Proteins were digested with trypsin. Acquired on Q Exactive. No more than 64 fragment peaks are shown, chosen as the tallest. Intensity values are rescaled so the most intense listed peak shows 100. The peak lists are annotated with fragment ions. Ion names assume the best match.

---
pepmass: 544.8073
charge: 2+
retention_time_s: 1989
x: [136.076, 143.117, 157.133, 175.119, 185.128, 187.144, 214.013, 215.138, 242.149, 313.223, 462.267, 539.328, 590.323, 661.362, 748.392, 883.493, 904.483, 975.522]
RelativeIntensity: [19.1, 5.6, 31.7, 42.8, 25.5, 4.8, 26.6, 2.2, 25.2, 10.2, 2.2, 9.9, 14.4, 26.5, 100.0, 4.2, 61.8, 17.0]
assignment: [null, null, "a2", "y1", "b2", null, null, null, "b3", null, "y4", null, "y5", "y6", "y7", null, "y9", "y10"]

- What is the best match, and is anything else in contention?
  LAGVSAQTVSR
Certainty: very high

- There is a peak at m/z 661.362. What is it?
  Identity of m/z 661.362: y6 - the last 6 residues (AQTVSR), charge 1+.

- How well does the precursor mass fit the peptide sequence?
  The m/z should be 544.8066 in theory, so the error is +1.4 ppm.

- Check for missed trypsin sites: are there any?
  Zero.

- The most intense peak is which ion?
  m/z 748.392 is identified as y7, representing the last 7 residues (SAQTVSR), charge 1+.